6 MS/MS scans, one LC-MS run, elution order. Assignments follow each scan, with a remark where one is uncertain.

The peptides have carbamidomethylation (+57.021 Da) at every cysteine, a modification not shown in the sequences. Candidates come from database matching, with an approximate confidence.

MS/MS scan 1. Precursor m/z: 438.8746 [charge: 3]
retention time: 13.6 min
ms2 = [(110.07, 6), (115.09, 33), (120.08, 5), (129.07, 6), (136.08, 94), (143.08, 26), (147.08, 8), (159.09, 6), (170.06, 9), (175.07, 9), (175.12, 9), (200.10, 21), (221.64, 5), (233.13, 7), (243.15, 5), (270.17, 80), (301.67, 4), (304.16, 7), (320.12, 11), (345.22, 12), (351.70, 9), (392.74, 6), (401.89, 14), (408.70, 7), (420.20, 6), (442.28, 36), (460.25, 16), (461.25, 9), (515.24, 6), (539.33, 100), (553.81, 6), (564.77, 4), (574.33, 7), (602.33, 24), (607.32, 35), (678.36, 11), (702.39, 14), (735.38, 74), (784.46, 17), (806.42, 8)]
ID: WVLEHM[+15.9949]GDSPK
Estimated probability: 40%
Identified fragments: {"imm H": 110.07, "imm W": 159.09, "y9²⁺": 515.24, "y10²⁺": 564.77}
Likely interfering peptide: AAGAFDAVR, 2+, precursor 439.23. Ions: b2 143.08, y1 175.12, b3 200.10, y3 345.22, y4 460.25, y5 607.32, y6 678.36, y7 735.38, y8 806.42

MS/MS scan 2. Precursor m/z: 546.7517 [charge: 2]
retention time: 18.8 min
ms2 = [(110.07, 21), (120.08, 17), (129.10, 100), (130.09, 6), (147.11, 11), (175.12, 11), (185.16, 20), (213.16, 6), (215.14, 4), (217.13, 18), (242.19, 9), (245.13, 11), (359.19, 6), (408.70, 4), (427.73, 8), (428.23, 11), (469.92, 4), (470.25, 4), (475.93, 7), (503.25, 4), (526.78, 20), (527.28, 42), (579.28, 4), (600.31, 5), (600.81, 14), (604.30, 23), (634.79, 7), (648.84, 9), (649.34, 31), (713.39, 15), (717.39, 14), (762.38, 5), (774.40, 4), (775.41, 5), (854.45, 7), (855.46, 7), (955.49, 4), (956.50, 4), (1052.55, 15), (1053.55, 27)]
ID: NSEDMVELR
Estimated probability: 45%
Identified fragments: {"y1": 175.12, "y6": 762.38}

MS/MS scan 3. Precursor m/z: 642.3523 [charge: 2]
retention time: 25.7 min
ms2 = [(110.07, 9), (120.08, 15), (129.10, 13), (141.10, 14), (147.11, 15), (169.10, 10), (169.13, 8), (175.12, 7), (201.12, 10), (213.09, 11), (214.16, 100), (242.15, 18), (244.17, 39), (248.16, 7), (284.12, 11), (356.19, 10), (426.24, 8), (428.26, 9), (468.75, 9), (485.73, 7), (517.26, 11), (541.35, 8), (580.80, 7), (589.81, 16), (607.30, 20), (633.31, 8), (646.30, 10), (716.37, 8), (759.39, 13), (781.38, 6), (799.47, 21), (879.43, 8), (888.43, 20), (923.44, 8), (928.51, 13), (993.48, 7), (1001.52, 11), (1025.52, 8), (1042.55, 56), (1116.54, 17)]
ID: no peptide assigned

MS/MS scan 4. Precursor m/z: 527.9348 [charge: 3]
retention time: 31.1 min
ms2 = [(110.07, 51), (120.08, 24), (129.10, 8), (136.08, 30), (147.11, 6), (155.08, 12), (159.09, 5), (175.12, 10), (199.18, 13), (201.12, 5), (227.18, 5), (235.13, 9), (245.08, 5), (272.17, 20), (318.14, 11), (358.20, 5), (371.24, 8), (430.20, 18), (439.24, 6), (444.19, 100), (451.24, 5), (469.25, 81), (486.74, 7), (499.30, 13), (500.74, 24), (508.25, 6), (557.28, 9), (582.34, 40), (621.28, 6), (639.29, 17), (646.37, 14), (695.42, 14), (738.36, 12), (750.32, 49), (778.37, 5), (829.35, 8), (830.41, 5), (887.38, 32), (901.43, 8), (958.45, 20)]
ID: not identified

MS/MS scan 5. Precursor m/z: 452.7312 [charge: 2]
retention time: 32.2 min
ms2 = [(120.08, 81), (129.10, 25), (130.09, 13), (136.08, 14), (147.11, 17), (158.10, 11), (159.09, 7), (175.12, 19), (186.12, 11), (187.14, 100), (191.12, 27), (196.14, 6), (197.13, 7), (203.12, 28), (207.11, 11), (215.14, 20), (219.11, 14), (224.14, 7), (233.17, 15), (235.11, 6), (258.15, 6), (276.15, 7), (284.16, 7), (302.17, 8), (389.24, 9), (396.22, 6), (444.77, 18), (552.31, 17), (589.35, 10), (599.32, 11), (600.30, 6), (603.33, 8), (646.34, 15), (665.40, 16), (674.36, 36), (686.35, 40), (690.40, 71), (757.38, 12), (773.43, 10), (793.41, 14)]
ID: no peptide assigned

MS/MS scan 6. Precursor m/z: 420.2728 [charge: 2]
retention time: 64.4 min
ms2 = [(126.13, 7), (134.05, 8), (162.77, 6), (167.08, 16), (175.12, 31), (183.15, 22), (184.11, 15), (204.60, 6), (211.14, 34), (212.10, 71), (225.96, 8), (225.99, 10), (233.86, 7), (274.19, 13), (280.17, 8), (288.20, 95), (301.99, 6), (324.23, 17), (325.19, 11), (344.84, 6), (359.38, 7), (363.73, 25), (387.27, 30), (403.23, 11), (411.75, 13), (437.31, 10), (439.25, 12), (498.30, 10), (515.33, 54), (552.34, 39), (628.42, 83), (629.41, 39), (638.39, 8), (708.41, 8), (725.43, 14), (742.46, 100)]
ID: IPLIDLR
Estimated probability: 90%
Bonds covered: 6 of 6
Identified fragments: {"y2": 288.20, "b5": 552.34, "y5": 629.41, "b2": 211.14, "y1": 175.12, "y6²⁺": 363.73, "a2": 183.15, "b3": 324.23, "int. PLID": 439.25, "y3": 403.23, "y4-H2O": 498.30, "b4": 437.31}

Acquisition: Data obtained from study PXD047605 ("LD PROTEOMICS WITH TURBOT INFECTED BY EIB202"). Sampled organism(s): Scophthalmus maximus. Protease for the digest: trypsin. Which instrument and fragmentation? Q Exactive HF and HCD.